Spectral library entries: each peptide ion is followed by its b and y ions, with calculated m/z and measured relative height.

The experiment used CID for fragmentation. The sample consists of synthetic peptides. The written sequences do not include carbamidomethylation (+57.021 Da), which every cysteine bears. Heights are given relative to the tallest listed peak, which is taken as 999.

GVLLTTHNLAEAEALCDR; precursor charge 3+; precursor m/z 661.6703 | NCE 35
mass=270.181, height=10 (b3)
mass=290.146, height=90 (y2)
mass=382.174, height=20 (y6++)
mass=383.265, height=30 (b4)
mass=417.692, height=40 (y7++)
mass=418.735, height=10 (b8++)
mass=450.177, height=929 (y3)
mass=475.277, height=60 (b9++)
mass=482.214, height=20 (y8++)
mass=510.795, height=120 (b10++)
mass=517.732, height=50 (y9++)
mass=563.261, height=799 (y4)
mass=575.317, height=450 (b11++)
mass=610.835, height=609 (b12++)
mass=631.296, height=10 (y11++)
mass=634.298, height=589 (y5)
mass=675.357, height=310 (b13++)
mass=710.875, height=809 (b14++)
mass=750.349, height=20 (y13++)
mass=763.340, height=330 (y6)
mass=767.417, height=999 (b15++)
mass=800.873, height=20 (y14++)
mass=834.377, height=160 (y7)
mass=836.462, height=20 (b8)
mass=847.433, height=190 (b16++)
mass=857.415, height=30 (y15++)
mass=904.946, height=110 (b17++)
mass=913.957, height=30 (y16++)
mass=949.547, height=90 (b9)
mass=963.420, height=110 (y8)
mass=1020.584, height=120 (b10)
mass=1034.457, height=30 (y9)
mass=1149.626, height=110 (b11)
mass=1220.663, height=20 (b12)

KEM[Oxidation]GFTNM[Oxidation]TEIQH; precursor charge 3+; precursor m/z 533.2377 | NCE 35
mass=314.158, height=55 (y5++)
mass=387.676, height=166 (y6++)
mass=397.219, height=333 (y3)
mass=405.180, height=55 (b3)
mass=412.684, height=55 (b7++)
mass=444.698, height=111 (y7++)
mass=486.202, height=999 (b8++)
mass=495.221, height=278 (y8++)
mass=526.262, height=166 (y4)
mass=601.247, height=166 (b10++)
mass=609.270, height=278 (b5)
mass=627.310, height=555 (y5)
mass=710.318, height=166 (b6)
mass=774.345, height=111 (y6)
mass=824.361, height=166 (b7)

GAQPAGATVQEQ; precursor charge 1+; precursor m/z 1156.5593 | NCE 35
mass=404.178, height=10 (y3)
mass=553.273, height=30 (b7)
mass=604.294, height=40 (y5)
mass=654.321, height=50 (b8)
mass=675.331, height=10 (y6)
mass=732.352, height=100 (y7)
mass=753.389, height=290 (b9)
mass=881.448, height=200 (b10)
mass=900.442, height=999 (y9)
mass=1010.490, height=500 (b11)
mass=1028.501, height=170 (y10)

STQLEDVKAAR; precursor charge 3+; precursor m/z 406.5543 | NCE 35
mass=175.119, height=10 (y1)
mass=189.087, height=150 (b2)
mass=223.148, height=30 (y4++)
mass=272.682, height=829 (y5++)
mass=317.146, height=110 (b3)
mass=330.195, height=50 (y6++)
mass=394.717, height=470 (y7++)
mass=430.230, height=20 (b4)
mass=445.288, height=20 (y4)
mass=451.235, height=390 (b8++)
mass=515.288, height=999 (y9++)
mass=565.812, height=30 (y10++)
mass=674.299, height=40 (b6)

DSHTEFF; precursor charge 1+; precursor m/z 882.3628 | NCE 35
mass=313.155, height=10 (y2)
mass=340.125, height=50 (b3)
mass=441.173, height=130 (b4)
mass=543.245, height=20 (y4)
mass=570.215, height=509 (b5)
mass=680.304, height=210 (y5)
mass=717.284, height=999 (b6)
mass=767.336, height=110 (y6)

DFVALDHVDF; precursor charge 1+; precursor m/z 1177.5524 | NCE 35
mass=362.171, height=10 (b3)
mass=433.208, height=20 (b4)
mass=517.241, height=100 (y4)
mass=546.292, height=30 (b5)
mass=632.267, height=90 (y5)
mass=661.319, height=40 (b6)
mass=745.352, height=60 (y6)
mass=798.378, height=549 (b7)
mass=816.389, height=120 (y7)
mass=897.446, height=999 (b8)
mass=915.457, height=50 (y8)
mass=1012.473, height=569 (b9)
mass=1062.526, height=160 (y9)

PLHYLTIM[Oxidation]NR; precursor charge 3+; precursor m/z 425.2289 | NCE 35
mass=211.144, height=10 (b2)
mass=218.602, height=20 (y3++)
mass=256.137, height=20 (b4++)
mass=275.144, height=70 (y4++)
mass=289.162, height=70 (y2)
mass=312.679, height=210 (b5++)
mass=325.668, height=90 (y5++)
mass=348.203, height=60 (b3)
mass=363.203, height=140 (b6++)
mass=382.210, height=30 (y6++)
mass=419.745, height=999 (b7++)
mass=436.197, height=370 (y3)
mass=463.742, height=20 (y7++)
mass=493.262, height=30 (b8++)
mass=511.266, height=120 (b4)
mass=532.271, height=20 (y8++)
mass=549.281, height=190 (y4)
mass=550.284, height=40 (b9++)
mass=588.813, height=30 (y9++)
mass=624.350, height=80 (b5)
mass=650.329, height=320 (y5)
mass=725.398, height=90 (b6)
mass=763.413, height=10 (y6)

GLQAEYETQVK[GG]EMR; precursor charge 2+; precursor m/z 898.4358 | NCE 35
mass=299.171, height=80 (b3)
mass=306.159, height=160 (y2)
mass=370.208, height=80 (b4)
mass=435.202, height=450 (y3)
mass=499.251, height=170 (b5)
mass=649.314, height=30 (y9++)
mass=662.314, height=190 (b6)
mass=677.340, height=999 (y4)
mass=713.835, height=40 (y10++)
mass=745.860, height=30 (b12++)
mass=749.354, height=120 (y11++)
mass=776.408, height=629 (y5)
mass=791.357, height=210 (b7)
mass=813.383, height=110 (y12++)
mass=869.925, height=40 (y13++)
mass=904.467, height=150 (y6)
mass=1005.515, height=759 (y7)
mass=1020.463, height=180 (b9)
mass=1119.532, height=390 (b10)
mass=1134.557, height=689 (y8)
mass=1297.620, height=749 (y9)
mass=1361.670, height=230 (b11)
mass=1426.663, height=230 (y10)
mass=1490.712, height=90 (b12)
mass=1497.700, height=180 (y11)
mass=1621.753, height=110 (b13)